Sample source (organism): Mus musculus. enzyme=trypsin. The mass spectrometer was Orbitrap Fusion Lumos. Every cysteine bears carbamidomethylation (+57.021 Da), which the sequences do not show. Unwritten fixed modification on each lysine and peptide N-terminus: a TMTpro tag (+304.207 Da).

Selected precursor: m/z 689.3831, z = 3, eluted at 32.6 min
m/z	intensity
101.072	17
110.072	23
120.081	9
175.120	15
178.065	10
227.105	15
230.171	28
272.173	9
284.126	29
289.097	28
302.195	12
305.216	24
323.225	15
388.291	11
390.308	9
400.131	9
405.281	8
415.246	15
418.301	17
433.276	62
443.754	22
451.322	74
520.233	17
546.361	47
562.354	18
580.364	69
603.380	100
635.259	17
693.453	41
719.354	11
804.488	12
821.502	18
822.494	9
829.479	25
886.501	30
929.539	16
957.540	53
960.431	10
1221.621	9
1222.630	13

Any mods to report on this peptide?
No, none to report.

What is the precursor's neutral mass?
Computed: 2065.127 Da. Method: (m/z − 1.00728) × 3.

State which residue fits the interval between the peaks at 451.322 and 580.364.
The peaks are 129.042 apart, matching glutamate (E) with residue mass 129.043.

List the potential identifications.
QLGPEGACQQLEK
ID confidence: high, 99%

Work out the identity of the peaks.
{"b3": 603.38, "y1": 451.32, "y2": 580.36, "b1": 433.28, "b7": 957.54, "b2": 546.36, "y3": 693.45, "b6": 886.50, "internal GPE": 284.13, "internal CQ": 289.10, "b5": 829.48, "intact tag": 305.22, "y4": 821.50, "y2-H2O": 562.35, "imm Q": 101.07, "a7": 929.54, "internal PE": 227.11, "y4-NH3": 804.49, "a1": 405.28}